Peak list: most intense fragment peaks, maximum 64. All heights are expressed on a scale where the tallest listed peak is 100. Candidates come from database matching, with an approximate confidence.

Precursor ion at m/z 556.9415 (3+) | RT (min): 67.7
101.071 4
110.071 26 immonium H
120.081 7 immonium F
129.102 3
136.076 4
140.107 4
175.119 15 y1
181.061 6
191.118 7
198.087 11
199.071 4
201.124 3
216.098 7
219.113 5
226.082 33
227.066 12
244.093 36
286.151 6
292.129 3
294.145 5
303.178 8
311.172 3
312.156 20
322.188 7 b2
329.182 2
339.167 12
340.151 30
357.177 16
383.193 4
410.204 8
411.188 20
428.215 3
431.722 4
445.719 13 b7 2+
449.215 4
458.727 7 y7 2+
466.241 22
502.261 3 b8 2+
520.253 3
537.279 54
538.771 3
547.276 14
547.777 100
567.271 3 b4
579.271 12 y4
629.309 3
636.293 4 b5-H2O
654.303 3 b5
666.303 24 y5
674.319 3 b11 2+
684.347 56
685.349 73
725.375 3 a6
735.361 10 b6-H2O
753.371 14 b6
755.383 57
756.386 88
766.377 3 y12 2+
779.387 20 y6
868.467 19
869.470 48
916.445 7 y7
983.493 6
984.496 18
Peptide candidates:
  HK(prop)NMSVHLSPC(cam)FR (confidence 0.85)
  something unlisted (confidence 0.15)
Mods: propionylation on K2 and carbamidomethylation on C11
Formula: C72H113N23O19S2
Precursor error: +0.1 ppm
Share of listed intensity explained: 18%
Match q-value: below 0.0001
From protein: Small ribosomal subunit protein uS17 (RPS11, P62280)
Residues: 106-118
Order not fixed by the main ion series: N3-M4, P10-C11

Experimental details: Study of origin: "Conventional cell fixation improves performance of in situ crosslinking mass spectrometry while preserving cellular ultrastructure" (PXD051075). Species in the dataset: Escherichia coli and Homo sapiens. Conditions of this sample: strain: A549; material: cells; treatment: 4% formaldehyde fixation; dose: 1 mM labeling reagent; time: 30 min labeling; medium: Ham's F-12K with 10% FBS. Proteins were subjected to digestion with trypsin. The instrument was Orbitrap Eclipse, and the fragmentation method was HCD.